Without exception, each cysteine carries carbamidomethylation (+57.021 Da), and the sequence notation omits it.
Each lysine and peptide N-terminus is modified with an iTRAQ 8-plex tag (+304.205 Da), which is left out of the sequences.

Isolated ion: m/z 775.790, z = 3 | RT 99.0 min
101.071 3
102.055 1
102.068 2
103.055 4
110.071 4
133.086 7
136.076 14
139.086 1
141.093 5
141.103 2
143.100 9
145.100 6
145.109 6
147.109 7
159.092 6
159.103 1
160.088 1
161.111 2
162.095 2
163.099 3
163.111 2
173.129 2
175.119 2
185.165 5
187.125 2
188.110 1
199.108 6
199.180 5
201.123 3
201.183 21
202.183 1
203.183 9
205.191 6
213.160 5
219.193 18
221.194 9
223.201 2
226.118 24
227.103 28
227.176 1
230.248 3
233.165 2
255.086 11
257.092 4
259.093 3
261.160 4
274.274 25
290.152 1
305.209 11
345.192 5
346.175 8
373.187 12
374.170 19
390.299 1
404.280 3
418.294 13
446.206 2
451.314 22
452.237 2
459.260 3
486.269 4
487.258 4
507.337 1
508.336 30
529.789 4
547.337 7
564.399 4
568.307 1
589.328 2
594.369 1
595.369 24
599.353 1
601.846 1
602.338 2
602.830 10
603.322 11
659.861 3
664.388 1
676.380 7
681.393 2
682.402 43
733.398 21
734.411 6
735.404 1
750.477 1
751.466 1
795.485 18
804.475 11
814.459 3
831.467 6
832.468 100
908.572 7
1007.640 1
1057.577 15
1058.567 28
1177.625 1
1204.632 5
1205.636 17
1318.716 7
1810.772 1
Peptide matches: {"IEEGVPQ[+0.9840]FLVLISSGK": "95%"}
Modified residues: deamidation on Q7 | Chemical formula: C93[13C]14H177N23[15N]2O31 | Theoretical neutral mass: 2324.3453 Da | Protein: Collagen alpha-3(VI) chain (COL6A3, P12111) | Species: Homo sapiens | Neutral mass: 2324.348 Da | Order not shown by the fragments: P6-Q7
Fragment matches:
| m/z | ion |
|---|---|
| 832.468 | b5 |
| 682.402 | y4 |
| 508.336 | y2 |
| 227.103 | internal-PQ[+0.9840] |
| 1058.567 | b7 |
| 595.369 | y3 |
| 451.314 | y1 |
| 733.398 | b4 |
| 374.170 | internal-PQ[+0.9840]F |
| 795.485 | y5 |
| 1205.636 | b8 |
| 418.294 | b1 |
| 305.209 | tag ion |
| 804.475 | a5 |
| 908.572 | y6 |
| 1318.716 | b9 |
| 547.337 | b2 |
| 676.380 | b3 |
| 199.108 | internal-PQ[+0.9840]-28 |
| 199.180 | internal-LI-28 |
| 213.160 | internal-LV |
| 185.165 | internal-LV-28 |
| 261.160 | internal-FL |
| 259.093 | internal-EE |
| 814.459 | b5-18 |
| 201.123 | internal-IS |
| 233.165 | internal-FL-28 |
| 173.129 | internal-IS-28 |
| 664.388 | y4-18 |
| 102.055 | imm. E |
| 227.176 | internal-LI |
| 1007.640 | y7 |
| 390.299 | a1 |

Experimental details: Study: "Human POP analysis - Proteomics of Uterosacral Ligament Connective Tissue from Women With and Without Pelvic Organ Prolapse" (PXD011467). Species: Homo sapiens. Conditions of this sample: material: uterosacral ligament connective tissue. The peptides come from proteins digested with trypsin. The instrument used was Q Exactive.